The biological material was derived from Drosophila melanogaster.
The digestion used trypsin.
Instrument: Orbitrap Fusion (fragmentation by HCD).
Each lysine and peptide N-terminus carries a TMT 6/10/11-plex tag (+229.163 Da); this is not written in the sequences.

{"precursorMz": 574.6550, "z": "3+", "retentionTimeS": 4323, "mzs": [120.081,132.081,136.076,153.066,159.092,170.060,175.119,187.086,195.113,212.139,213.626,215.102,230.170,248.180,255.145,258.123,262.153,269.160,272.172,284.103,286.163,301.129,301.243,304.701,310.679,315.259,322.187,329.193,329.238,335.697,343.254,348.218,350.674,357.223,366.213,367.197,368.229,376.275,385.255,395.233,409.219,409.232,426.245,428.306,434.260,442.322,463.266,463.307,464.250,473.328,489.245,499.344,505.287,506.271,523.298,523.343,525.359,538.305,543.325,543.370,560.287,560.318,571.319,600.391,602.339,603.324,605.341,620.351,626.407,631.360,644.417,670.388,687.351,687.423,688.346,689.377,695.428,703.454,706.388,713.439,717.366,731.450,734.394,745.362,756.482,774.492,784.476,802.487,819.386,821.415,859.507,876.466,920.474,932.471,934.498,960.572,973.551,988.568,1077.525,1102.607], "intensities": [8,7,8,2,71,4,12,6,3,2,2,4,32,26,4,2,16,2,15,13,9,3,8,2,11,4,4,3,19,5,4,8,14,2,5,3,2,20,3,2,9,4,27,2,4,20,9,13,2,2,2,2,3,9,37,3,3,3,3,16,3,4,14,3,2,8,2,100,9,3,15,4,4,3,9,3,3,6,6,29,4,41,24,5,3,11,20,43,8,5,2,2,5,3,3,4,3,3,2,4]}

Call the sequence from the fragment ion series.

In neutral form, the 3+ precursor at m/z 574.6550 has a mass of 1720.943 Da.

y ladder as read from the C-terminus, with water plus a proton (19.018) as the base:
y1 175.119: +156.101 = R
y2 272.172: +97.053 = P
y3 329.193: +57.021 = G
y4 426.245: +97.052 = P
y5 523.298: +97.053 = P
y6 620.351: +97.053 = P
y7 734.394: +114.043 = N
y8 920.474: +186.080 = W
Gap from the last y ion to MH+: 801.48 = residues not identified by this step

The b series is read from the N-terminus and starts from a proton (1.007):
b1 329.238: +328.231 = V with the terminal +229.16
b2 442.322: +113.084 = L/I
b3 543.370: +101.048 = T
b4 644.417: +101.047 = T
b5 731.450: +87.033 = S
b6 802.487: +71.037 = A
b7 988.568: +186.081 = W
b8 1102.607: +114.039 = N

Record: peptide VLTTSAWNPPPGPR, matched; mass 1720.946 Da, calculated. The ladders do not distinguish L from I.

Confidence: 99%
Peak assignments:
159.092 imm(W)
175.119 y1
195.113 int(PP)
213.626 y4++
230.170 cleaved tag
255.145 y2-NH3
258.123 int(AW)
262.153 y5++
272.172 y2
301.129 int(WN)
301.243 a1
310.679 y6++
329.193 y3
329.238 b1
409.219 y4-NH3
426.245 y4
442.322 b2
506.271 y5-NH3
523.298 y5
525.359 b3-H2O
543.370 b3
603.324 y6-NH3
620.351 y6
626.407 b4-H2O
644.417 b4
703.454 a5
713.439 b5-H2O
717.366 y7-NH3
731.450 b5
734.394 y7
774.492 a6
784.476 b6-H2O
802.487 b6
920.474 y8
960.572 a7
988.568 b7
1102.607 b8